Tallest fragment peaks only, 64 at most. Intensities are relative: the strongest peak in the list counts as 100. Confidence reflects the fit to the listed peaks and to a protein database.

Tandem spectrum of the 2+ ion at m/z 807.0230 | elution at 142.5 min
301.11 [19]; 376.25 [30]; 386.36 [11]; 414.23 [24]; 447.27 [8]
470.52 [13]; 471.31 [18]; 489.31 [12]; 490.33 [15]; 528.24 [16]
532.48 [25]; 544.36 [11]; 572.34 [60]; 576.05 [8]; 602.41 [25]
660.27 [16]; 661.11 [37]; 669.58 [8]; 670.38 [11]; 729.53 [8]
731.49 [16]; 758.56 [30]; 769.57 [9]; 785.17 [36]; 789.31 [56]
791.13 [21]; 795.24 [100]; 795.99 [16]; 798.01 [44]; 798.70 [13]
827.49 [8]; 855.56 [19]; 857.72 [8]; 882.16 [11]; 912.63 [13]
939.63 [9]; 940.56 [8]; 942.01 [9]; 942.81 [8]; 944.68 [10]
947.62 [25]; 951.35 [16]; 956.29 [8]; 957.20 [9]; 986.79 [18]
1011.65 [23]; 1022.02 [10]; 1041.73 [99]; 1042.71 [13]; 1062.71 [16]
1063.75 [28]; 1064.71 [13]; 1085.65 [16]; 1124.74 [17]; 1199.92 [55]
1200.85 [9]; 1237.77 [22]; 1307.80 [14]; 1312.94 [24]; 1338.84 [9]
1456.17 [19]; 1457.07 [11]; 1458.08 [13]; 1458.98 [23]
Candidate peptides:
* [TMT6plex]-AIGTPSVGVLLK[TMT6plex] (0.99)
Modifications: a TMT 6/10/11-plex tag on the N-terminus and a TMT 6/10/11-plex tag on K12 | Precursor error: -0.9 ppm | Matched intensity: 46% | Cleavages seen: 11 of 11 | Protein's organism: Homo sapiens
Explained peaks: b1 = 301.11, y1 = 376.25, a2 = 386.36, b2 = 414.23, b3 = 471.31, y2 = 489.31, a4 = 544.36, b4 = 572.34, y3 = 602.41, b5 = 669.58, y5 = 758.56, prec-H2O++ = 798.01, a7 = 827.49, b7 = 855.56, y6 = 857.72, b8 = 912.63, y7 = 944.68, b9 = 1011.65, y8 = 1041.73, y8 isotope = 1042.71, b10 or y9-H2O = 1124.74, y10 = 1199.92, y10 isotope = 1200.85, b11 = 1237.77, y11 = 1312.94

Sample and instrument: The sample was taken from Homo sapiens. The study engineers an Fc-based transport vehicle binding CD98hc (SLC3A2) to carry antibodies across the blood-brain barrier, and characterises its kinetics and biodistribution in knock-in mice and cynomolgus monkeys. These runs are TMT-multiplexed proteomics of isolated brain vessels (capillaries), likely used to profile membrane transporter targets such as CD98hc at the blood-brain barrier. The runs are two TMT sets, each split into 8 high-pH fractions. Cleaved with trypsin. Fragment spectra were generated by CID and measured on Orbitrap Fusion. Fragments were measured at unit resolution, so match them within 0.5 m/z.